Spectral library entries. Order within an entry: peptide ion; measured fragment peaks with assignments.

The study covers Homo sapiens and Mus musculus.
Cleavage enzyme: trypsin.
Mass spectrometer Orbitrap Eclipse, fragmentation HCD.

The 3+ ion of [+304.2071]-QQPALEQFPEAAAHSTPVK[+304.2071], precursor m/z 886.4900
  120.081 <0.16> <imm(F)>
  136.075 <0.07>
  138.055 <0.09>
  169.097 <0.11> <internal PA>
  175.119 <0.11>
  181.108 <0.05> <internal AH-CO>
  181.472 <0.19>
  181.479 <0.44>
  199.108 <0.10> <internal TP>
  207.087 <0.07> <internal HS-H2O>
  209.103 <0.10> <internal AH>
  212.103 <0.08>
  225.098 <0.08> <internal HS>
  227.102 <0.22> <internal PE>
  230.170 <0.14>
  232.177 <0.05>
  233.180 <0.13>
  240.098 <0.09> <internal EQ-H2O>
  243.134 <0.10> <internal LE>
  246.098 <0.05>
  258.108 <0.05> <internal EQ>
  280.140 <0.07> <internal AAH>
  281.169 <0.08>
  282.181 <0.07> <internal PAL>
  295.140 <0.06>
  298.140 <0.25> <internal PEA>
  305.214 <0.23> <cleaved tag>
  329.696 <0.16>
  365.216 <0.17>
  369.177 <0.11> <internal PEAA>
  388.288 <0.07>
  405.278 <0.11> <a1>
  411.224 <0.12> <internal PALE>
  421.756 <0.06>
  433.273 <0.53> <b1>
  450.299 <0.09>
  451.320 <0.64> <y1>
  533.337 <0.16> <a2>
  539.282 <0.06> <internal PALEQ>
  549.278 <0.05>
  550.388 <0.12> <y2>
  561.332 <1.00> <b2>
  577.274 <0.07> <internal PEAAAH>
  635.369 <0.06>
  647.441 <0.76> <y3>
  651.399 <0.05>
  701.426 <0.08> <a4>
  706.405 <0.15>
  729.422 <0.44> <b4>
  748.489 <0.16> <y4>
  799.500 <0.05>
  814.510 <0.06> <a5>
  819.490 <0.05>
  835.521 <0.19> <y5>
  842.505 <0.27> <b5>
  971.548 <0.26> <b6>
  973.578 <0.05>
  988.571 <0.06>
  1099.606 <0.21> <b7>
  1218.679 <0.06> <a8>
  1221.623 <0.05>
  1246.674 <0.14> <b8>
  1288.663 <0.05>
  1547.762 <0.10>
ID confidence: high, 99%

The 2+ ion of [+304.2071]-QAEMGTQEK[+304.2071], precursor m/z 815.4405
  138.055 <0.12>
  149.571 <0.08>
  149.580 <0.08>
  149.585 <0.08>
  149.589 <0.13>
  149.594 <0.20>
  149.599 <0.16>
  149.604 <0.40>
  149.609 <0.54>
  149.614 <0.28>
  149.619 <0.17>
  149.624 <0.20>
  149.629 <0.11>
  149.633 <0.08>
  149.642 <0.06>
  149.647 <0.07>
  175.119 <0.07>
  179.169 <0.10>
  181.469 <0.09>
  181.473 <0.23>
  181.480 <0.41>
  181.484 <0.09>
  230.170 <0.39>
  232.177 <0.12>
  233.180 <0.38>
  248.194 <0.07>
  305.214 <0.63> <cleaved tag>
  322.241 <0.09>
  388.288 <0.22>
  405.278 <0.38> <a1>
  419.258 <0.14>
  433.273 <1.00> <b1>
  451.320 <0.53> <y1>
  476.315 <0.13> <a2>
  504.310 <0.40> <b2>
  580.362 <0.23> <y2>
  605.358 <0.20> <a3>
  633.352 <0.92> <b3>
  691.395 <0.12> <y3-NH3>
  708.420 <0.17> <y3>
  736.397 <0.08> <a4>
  764.393 <0.31> <b4>
  765.353 <0.11>
  809.469 <0.19> <y4>
  821.414 <0.27> <b5>
  866.490 <0.32> <y5>
  894.467 <0.10> <a6>
  904.454 <0.08> <b6-H2O>
  922.461 <0.24> <b6>
  997.530 <0.24> <y6>
  1022.522 <0.07> <a7>
  1050.519 <0.21> <b7>
  1126.570 <0.13> <y7>
  1179.561 <0.20> <b8>
  1197.606 <0.21> <y8>
  1325.666 <0.08>
  1451.716 <0.10>
  1452.715 <0.10>
  1454.731 <0.07>
  1457.732 <0.08>
  1468.738 <0.35>
  1471.746 <0.11>
  1472.748 <0.16>
  1474.757 <0.27>
ID confidence: high, 99%

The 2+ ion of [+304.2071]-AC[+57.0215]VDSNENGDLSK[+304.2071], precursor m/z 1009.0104
  138.055 <0.04>
  140.476 <0.03>
  150.934 <0.03>
  155.081 <0.04>
  159.084 <0.04>
  161.961 <0.04>
  179.169 <0.06>
  179.924 <0.04>
  181.475 <1.00>
  181.482 <0.08>
  184.682 <0.04>
  203.470 <0.04>
  227.231 <0.04>
  230.170 <0.21>
  232.177 <0.07>
  233.180 <0.25>
  260.106 <0.05> <internal C[+57.0215]V>
  272.172 <0.08>
  305.214 <0.37> <cleaved tag>
  317.110 <0.06> <internal DSN>
  317.235 <0.04>
  323.500 <0.04>
  348.257 <0.24> <a1>
  375.133 <0.07> <internal C[+57.0215]VD>
  376.251 <0.41> <b1>
  388.288 <0.06>
  394.690 <0.05>
  399.463 <0.04>
  407.004 <0.05>
  445.272 <0.05>
  451.320 <0.23> <y1>
  508.287 <0.14> <a2>
  520.338 <0.05> <y2-H2O>
  536.282 <0.46> <b2>
  538.352 <0.22> <y2>
  549.374 <0.05>
  607.355 <0.11> <a3>
  635.348 <0.12> <b3>
  651.436 <0.18> <y3>
  750.376 <0.36> <b4>
  825.428 <0.04>
  923.460 <0.05> <a6>
  938.530 <0.07>
  951.450 <0.12> <b6>
  1080.498 <0.09> <b7>
  1114.663 <0.05>
  1194.726 <0.05>
  1267.644 <0.07> <y9>
  1350.559 <0.08>
  1402.831 <0.05>
  1856.871 <0.06>
  1859.907 <0.06>
ID confidence: high, 99%

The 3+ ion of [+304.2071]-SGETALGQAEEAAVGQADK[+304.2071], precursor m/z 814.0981
  155.081 <0.03> <internal TA-H2O>
  169.061 <0.03>
  171.113 <0.03> <internal LG>
  173.092 <0.05> <internal TA>
  181.478 <0.08>
  183.076 <0.03> <internal AE-H2O>
  186.087 <0.13> <internal GQ>
  200.103 <0.03> <internal QA>
  201.087 <0.16> <internal AE>
  212.103 <0.03>
  230.170 <0.08>
  240.098 <0.03>
  241.082 <0.06> <internal EE-H2O>
  257.125 <0.07> <internal GQA>
  259.093 <0.07> <internal EE>
  299.172 <0.07> <internal LGQ>
  305.215 <0.09> <cleaved tag>
  312.119 <0.10> <internal AEE-H2O>
  329.146 <0.03> <internal QAE>
  330.130 <0.12> <internal AEE>
  331.178 <0.06>
  340.183 <0.03>
  366.696 <0.21>
  369.141 <0.04>
  370.209 <0.02> <internal ALGQ>
  375.702 <0.14>
  386.167 <0.03> <internal GQAE>
  388.288 <0.05>
  392.247 <0.04> <b1>
  401.167 <0.03> <internal AEEA>
  432.244 <0.18>
  449.268 <0.03> <b2>
  451.320 <0.30> <y1>
  460.754 <0.11>
  524.784 <0.04>
  551.297 <0.03>
  560.302 <0.24> <b3-H2O>
  566.347 <0.23> <y2>
  578.311 <0.17> <b3>
  635.332 <0.03>
  637.384 <0.21> <y3>
  651.364 <0.02> <a4>
  661.348 <0.11> <y10++>
  679.358 <0.29> <b4>
  706.369 <0.03>
  722.401 <0.08> <a5>
  732.385 <0.13> <b5-H2O>
  748.417 <0.05> <y4-NH3>
  750.395 <1.00> <b5>
  765.443 <0.05> <y4>
  805.438 <0.04> <y5-NH3>
  822.464 <0.34> <y5>
  835.484 <0.05> <a6>
  845.469 <0.03> <b6-H2O>
  863.479 <0.51> <b6>
  920.501 <0.25> <b7>
  921.521 <0.07>
  937.527 <0.05>
  992.569 <0.04> <y7>
  1020.564 <0.04> <a8>
  1048.559 <0.24> <b8>
  1119.596 <0.09> <b9>
  1248.637 <0.03> <b10>
  1377.680 <0.02> <b11>
ID confidence: high, 99%

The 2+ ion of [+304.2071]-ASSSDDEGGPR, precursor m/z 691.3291
  140.082 <0.04>
  149.590 <0.05>
  149.595 <0.06>
  149.600 <0.05>
  149.605 <0.14>
  149.610 <0.15>
  149.615 <0.07>
  149.620 <0.06>
  149.625 <0.05>
  149.629 <0.03>
  149.634 <0.03>
  158.092 <0.06> <y1-NH3>
  175.119 <0.08> <y1>
  181.472 <0.05>
  181.479 <0.15>
  212.139 <0.09>
  215.114 <0.06>
  230.170 <0.04>
  233.180 <0.07>
  255.145 <0.35> <y2-NH3>
  272.172 <0.12> <y2>
  305.214 <0.06> <cleaved tag>
  312.167 <0.18> <y3-NH3>
  329.193 <0.06> <y3>
  344.193 <0.03>
  348.257 <0.08> <a1>
  369.188 <0.16> <y4-NH3>
  376.252 <0.13> <b1>
  386.215 <0.61> <y4>
  463.284 <0.06> <b2>
  497.247 <0.08> <y5-H2O>
  498.230 <0.04> <y5-NH3>
  515.257 <1.00> <y5>
  550.315 <0.04> <b3>
  595.248 <0.03>
  613.258 <0.05> <y6-NH3>
  630.284 <0.61> <y6>
  682.324 <0.03> <parent-H2O++>
  745.310 <0.06> <y7>
  752.374 <0.12> <b5>
  832.344 <0.06> <y8>
  867.401 <0.22> <b6>
  919.374 <0.09> <y9>
  996.444 <0.09> <b7>
  1006.406 <0.18> <y10>
  1053.464 <0.05> <b8>
  1077.443 <0.07>
  1110.485 <0.06> <b9>
  1131.456 <0.04>
  1149.478 <0.06>
  1152.487 <0.06>
  1186.477 <0.03>
  1191.501 <0.03>
  1202.503 <0.10>
  1203.494 <0.28>
  1206.503 <0.12>
  1209.512 <0.07>
  1220.514 <0.81>
  1221.513 <0.94>
  1223.524 <0.35>
  1224.523 <0.38>
  1226.532 <0.25>
  1249.511 <0.03>
  1250.511 <0.04>
ID confidence: high, 99%